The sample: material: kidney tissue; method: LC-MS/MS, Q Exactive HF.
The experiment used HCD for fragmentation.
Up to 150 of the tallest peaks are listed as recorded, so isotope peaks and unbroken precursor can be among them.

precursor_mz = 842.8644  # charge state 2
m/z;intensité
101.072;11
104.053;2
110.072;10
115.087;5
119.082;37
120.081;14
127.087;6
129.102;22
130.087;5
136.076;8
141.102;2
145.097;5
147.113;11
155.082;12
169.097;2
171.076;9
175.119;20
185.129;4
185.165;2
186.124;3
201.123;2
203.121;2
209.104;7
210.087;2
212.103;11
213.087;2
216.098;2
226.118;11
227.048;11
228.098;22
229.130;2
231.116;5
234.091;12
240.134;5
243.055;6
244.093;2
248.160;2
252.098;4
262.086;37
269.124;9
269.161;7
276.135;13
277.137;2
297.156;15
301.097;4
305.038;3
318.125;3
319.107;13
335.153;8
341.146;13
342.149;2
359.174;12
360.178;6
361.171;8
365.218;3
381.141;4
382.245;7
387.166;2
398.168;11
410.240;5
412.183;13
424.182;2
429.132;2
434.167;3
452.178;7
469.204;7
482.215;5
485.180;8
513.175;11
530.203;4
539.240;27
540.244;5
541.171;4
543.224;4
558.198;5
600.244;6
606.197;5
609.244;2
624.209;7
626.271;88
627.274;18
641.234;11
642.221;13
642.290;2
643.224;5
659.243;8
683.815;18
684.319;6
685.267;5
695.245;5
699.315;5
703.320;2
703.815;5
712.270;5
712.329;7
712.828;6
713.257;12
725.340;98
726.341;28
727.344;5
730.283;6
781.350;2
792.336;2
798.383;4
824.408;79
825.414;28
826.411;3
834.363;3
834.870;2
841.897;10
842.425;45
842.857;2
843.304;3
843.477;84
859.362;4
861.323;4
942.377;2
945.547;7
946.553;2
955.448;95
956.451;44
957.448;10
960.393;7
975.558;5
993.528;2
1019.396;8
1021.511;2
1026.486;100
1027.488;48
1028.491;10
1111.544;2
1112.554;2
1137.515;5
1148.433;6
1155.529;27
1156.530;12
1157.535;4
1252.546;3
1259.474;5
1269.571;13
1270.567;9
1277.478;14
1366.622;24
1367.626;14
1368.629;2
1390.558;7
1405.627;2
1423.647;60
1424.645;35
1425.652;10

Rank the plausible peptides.
TC[Carbamidomethyl]GPNEAMVVSGFC[Carbamidomethyl]R
Chance of being right: 99%

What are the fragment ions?
1026.486 is y9 | 725.340 is y6 | 955.448 is y8 | 626.271 is y5 | 824.408 is y7 | 1423.647 is y13 | 1027.488 is y9+i | 956.451 is y8+i | 262.086 is b2 | 1424.645 is y13+i | 825.414 is y7+i | 726.341 is y6+i | 1155.529 is y10 | 539.240 is y4 | 1366.622 is y12 | 175.119 is y1 | 627.274 is y5+i | 683.815 is y12(2+) | 120.081 is immonium F | 1367.626 is y12+i | 412.183 is internal PNEA | 341.146 is internal PNE | 642.221 is b6-NH3 | 1269.571 is y11 | 319.107 is b3 | 1156.530 is y10+i | 713.257 is b7-NH3 | 234.091 is a2 | 155.082 is internal GP | 513.175 is b5-NH3 | 212.103 is internal PN | 641.234 is b6-H2O | 398.168 is internal GPNE | 957.448 is y8+2i | 1425.652 is y13+2i | 1028.491 is y9+2i | 269.124 is internal GPN | 1270.567 is y11+i | 335.153 is y2 | 659.243 is b6 | 712.329 is y13(2+) | 960.393 is b9 | 712.828 is y13(2+)+i | 127.087 is internal GP-CO | 684.319 is y12(2+)+i | 730.283 is b7 | 712.270 is b7-H2O | 727.344 is y6+2i | 540.244 is y4+i | 703.815 is y13-NH3(2+) | 482.215 is y3 | 231.116 is internal MV | 1137.515 is y10-H2O | 643.224 is b6-NH3+i | 1157.535 is y10+2i | 543.224 is internal PNEAM | 530.203 is b5 | 301.097 is b3-H2O | 861.323 is b8 | 826.411 is y7+2i | 318.125 is y2-NH3 | 1252.546 is y11-NH3 | 792.336 is y14(2+) | 216.098 is internal NE-CO | 244.093 is internal NE | 104.053 is immonium M | 1368.629 is y12+2i | 642.290 is internal PNEAMV | 1405.627 is y13-H2O | 609.244 is y5-NH3 | 703.320 is y13-H2O(2+) | 942.377 is b9-H2O | 203.121 is internal MV-CO | 342.149 is internal PNE+i

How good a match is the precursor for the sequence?
Since the calculated m/z is 842.8656, the error works out to -1.5 ppm.